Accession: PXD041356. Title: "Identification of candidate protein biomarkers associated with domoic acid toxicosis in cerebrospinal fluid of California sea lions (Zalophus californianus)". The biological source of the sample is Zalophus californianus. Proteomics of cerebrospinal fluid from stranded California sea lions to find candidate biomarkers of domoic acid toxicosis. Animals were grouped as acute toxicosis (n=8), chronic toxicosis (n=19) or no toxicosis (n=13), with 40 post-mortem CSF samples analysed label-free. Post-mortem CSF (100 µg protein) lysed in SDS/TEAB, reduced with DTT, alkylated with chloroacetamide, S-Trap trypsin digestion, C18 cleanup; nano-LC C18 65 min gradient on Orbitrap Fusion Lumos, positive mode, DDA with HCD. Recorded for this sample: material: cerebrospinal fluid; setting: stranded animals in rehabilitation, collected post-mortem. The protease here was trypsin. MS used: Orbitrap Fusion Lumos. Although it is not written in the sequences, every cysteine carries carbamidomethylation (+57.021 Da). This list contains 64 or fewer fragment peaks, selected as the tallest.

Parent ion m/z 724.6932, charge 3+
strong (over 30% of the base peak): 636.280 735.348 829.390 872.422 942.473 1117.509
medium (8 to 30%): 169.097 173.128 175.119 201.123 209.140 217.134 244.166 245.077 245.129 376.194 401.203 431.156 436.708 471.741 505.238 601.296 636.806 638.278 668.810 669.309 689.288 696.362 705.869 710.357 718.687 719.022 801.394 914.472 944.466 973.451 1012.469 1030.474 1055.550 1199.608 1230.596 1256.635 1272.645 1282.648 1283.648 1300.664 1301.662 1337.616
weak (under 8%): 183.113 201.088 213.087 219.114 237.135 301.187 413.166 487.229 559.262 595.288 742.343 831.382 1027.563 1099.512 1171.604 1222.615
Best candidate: SLERDPMLLSGTHVMEGSGR
Confidence: secure
Mods: none
Chemical formula: C89H150N28O31S2
Precursor mass error: +5.3 ppm
Matched intensity: 70%
Cleavages seen: 13 of 19
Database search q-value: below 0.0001
Protein: Calcium-transporting ATPase (ATP2B4, A0A6J2ED73)
Species: Zalophus californianus
Precursor neutral mass: 2171.058 Da
Order not fixed by the main ion series: S1-L2, E3-D5, P6-M7, G17-G19
Peaks accounted for:
173.128	a2
175.119	y1
183.113	b2-H2O
201.123	b2
209.140	internal-HV-CO
213.087	internal-DP
237.135	internal-HV
376.194	y4
436.708	y8 2+
471.741	b8 2+
487.229	y9 2+
505.238	y5
559.262	y11 2+
601.296	b5
636.280	y6
710.357	b13-H2O 2+
718.687	p-H2O 3+
719.022	p-NH3 3+
735.348	y7
801.394	a7
829.390	b7
942.473	b8
973.451	y9
1012.469	y10-H2O
1027.563	a9
1030.474	y10
1055.550	b9
1099.512	y11-H2O
1117.509	y11
1199.608	b11
1230.596	y12
1282.648	b12-H2O
1283.648	b12-NH3
1300.664	b12
1301.662	b12 M+1